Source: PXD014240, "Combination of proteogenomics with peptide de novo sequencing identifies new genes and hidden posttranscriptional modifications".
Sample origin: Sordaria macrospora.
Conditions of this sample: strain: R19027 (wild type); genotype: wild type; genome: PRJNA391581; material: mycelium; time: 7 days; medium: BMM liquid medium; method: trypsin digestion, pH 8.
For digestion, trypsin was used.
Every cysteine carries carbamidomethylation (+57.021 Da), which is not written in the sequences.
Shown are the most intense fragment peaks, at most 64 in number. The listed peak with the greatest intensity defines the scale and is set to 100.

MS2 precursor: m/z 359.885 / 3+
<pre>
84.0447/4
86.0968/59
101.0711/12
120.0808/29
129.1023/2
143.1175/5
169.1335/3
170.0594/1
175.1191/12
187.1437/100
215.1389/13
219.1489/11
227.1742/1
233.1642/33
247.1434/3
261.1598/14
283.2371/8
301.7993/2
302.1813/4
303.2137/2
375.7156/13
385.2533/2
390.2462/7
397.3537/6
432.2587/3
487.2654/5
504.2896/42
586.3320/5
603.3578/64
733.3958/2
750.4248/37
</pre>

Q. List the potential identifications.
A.
1) TIIFVNSKR - 99%

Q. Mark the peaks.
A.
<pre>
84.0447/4 [?]
86.0968/59 [L/I immonium]
101.0711/12 [?]
120.0808/29 [F immonium]
129.1023/2 [?]
143.1175/5 [?]
169.1335/3 [?]
170.0594/1 [?]
175.1191/12 [y1+]
187.1437/100 [a2+]
215.1389/13 [b2+]
219.1489/11 [int. FV-CO]
227.1742/1 [int. II]
233.1642/33 [int. IF-CO]
247.1434/3 [int. FV]
261.1598/14 [int. IF]
283.2371/8 [?]
301.7993/2 [?]
302.1813/4 [y5++]
303.2137/2 [y2+]
375.7156/13 [y6++]
385.2533/2 [?]
390.2462/7 [y3+]
397.3537/6 [?]
432.2587/3 [y7++]
487.2654/5 [y4-NH3+]
504.2896/42 [y4+]
586.3320/5 [y5-NH3+]
603.3578/64 [y5+]
733.3958/2 [y6-NH3+]
750.4248/37 [y6+]
</pre>

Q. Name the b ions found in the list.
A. b2.

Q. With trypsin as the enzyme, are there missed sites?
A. 1, namely after K8.

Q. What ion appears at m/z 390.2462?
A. The identity of the m/z 390.2462 peak is y3+: the last 3 residues (SKR), charge 1+.

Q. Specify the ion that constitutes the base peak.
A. Ion a2+ is the peak at m/z 187.1437: the first 2 residues (TI), charge 1+, minus CO.